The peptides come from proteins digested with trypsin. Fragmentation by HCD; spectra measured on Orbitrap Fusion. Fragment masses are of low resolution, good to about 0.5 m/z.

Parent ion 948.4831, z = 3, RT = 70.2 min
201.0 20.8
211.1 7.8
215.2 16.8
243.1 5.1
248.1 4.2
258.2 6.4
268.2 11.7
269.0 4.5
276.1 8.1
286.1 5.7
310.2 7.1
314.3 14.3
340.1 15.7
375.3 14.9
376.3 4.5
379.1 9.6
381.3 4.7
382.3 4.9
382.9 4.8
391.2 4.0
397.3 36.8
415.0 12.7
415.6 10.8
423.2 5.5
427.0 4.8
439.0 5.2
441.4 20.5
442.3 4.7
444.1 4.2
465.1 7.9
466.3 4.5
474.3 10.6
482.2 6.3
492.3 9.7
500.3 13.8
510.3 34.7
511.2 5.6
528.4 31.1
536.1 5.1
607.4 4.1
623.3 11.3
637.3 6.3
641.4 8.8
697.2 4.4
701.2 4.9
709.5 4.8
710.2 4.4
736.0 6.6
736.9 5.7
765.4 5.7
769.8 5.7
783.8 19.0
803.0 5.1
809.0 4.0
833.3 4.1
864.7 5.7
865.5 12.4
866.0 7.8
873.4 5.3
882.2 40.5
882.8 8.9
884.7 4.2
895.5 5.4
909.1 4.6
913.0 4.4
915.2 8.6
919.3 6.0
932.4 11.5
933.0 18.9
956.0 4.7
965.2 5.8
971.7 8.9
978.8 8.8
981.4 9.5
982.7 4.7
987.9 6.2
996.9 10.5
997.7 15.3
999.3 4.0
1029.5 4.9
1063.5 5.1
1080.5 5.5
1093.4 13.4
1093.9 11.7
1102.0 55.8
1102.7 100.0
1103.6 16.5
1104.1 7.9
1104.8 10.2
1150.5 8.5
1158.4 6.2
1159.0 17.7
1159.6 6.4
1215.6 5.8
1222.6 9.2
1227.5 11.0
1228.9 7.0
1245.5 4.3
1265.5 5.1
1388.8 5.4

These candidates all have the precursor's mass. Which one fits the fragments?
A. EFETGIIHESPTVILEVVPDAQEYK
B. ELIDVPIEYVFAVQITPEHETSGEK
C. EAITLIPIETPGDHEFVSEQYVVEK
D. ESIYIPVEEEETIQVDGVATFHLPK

Choose C, EAITLIPIETPGDHEFVSEQYVVEK.

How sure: confident, 99%
Peak labels:
b2+: 201.0
y2-H2O+: 258.2
y2+: 276.1
b3+: 314.3
y3+: 375.3
y3+ isotope: 376.3
b4-H2O+: 397.3
b4+: 415.0
y4+: 474.3
a5+: 500.3
b5-H2O+: 510.3
b5-H2O+ isotope: 511.2
b5+: 528.4
b6-H2O+: 623.3
y5+: 637.3
b6+: 641.4
y6+: 765.4
b15++: 809.0
y15++ or y23+++: 882.2
b16++: 882.8
y16++ or b17++: 932.4
y8+: 981.4
y17++: 996.9
y9+: 1080.5
y19++: 1102.0
b20++: 1104.1
y20++: 1159.0
y10+: 1227.5